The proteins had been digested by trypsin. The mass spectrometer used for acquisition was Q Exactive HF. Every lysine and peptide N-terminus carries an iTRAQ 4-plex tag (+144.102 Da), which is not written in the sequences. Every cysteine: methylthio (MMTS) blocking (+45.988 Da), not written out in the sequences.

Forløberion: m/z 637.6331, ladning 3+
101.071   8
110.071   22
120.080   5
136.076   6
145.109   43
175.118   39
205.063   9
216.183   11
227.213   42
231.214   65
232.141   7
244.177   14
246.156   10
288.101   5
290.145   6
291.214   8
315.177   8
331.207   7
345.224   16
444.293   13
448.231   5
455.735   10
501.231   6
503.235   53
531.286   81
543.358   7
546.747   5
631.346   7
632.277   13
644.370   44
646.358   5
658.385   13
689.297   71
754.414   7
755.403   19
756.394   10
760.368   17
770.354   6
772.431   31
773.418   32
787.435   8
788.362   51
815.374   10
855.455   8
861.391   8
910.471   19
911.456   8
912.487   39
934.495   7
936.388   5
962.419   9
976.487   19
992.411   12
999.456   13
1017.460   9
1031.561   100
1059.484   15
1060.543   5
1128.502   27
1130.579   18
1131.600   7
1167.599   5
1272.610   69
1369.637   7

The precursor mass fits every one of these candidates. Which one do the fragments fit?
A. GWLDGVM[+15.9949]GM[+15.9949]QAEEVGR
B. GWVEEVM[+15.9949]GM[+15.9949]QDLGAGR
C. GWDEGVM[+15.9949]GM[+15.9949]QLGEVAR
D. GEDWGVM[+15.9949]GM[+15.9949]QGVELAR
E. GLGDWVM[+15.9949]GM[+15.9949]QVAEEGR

The peptide is GWDEGVM[+15.9949]GM[+15.9949]QLGEVAR (C).

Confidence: 99%
Annotation:
531.286  y5
689.297  b5
503.235  b3
788.362  b6
644.370  y6
145.109  whole tag
912.487  y9-CH4SO
175.118  y1
772.431  y7
976.487  y9
755.403  y7-NH3
760.368  a6
345.224  y3
632.277  b4
992.411  b8
246.156  y2
101.071  immonium Q
754.414  y7-H2O
770.354  b6-H2O